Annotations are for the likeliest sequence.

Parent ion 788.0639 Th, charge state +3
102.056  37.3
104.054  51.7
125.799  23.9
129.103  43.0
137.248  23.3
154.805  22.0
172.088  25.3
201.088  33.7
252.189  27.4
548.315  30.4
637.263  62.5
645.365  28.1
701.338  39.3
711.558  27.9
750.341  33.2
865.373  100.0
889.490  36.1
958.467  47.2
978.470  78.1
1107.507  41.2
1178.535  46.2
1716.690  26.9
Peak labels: 102.056 imm. E; 104.054 imm. M; 201.088 internal-AE; 637.263 y5; 701.338 b8; 750.341 y6; 865.373 y7; 958.467 b10; 978.470 y8; 1107.507 y9; 1178.535 y10
Leading candidate: AGMGAEAIKELLAEIDLDEMSR
Probability correct: 0.90
Alternatives: n/a
Elemental formula: C99H168N26O36S2 | Calculated mass: 2361.1556 Da | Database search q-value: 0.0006 | Measured neutral mass: 2361.170 Da

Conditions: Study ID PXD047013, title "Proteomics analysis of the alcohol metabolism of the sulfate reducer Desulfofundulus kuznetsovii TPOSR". Taxonomy: Desulfofundulus sp. TPOSR. Experimental condition: strain: TPOSR (DSM 110707); genome: GCF_011393055.1; material: cells; treatment: lactate (20 mM) as electron donor; time: mid-exponential phase. The protein sample was treated with trypsin for digestion. The instrument in this experiment was Orbitrap Exploris 480; ions were fragmented by HCD.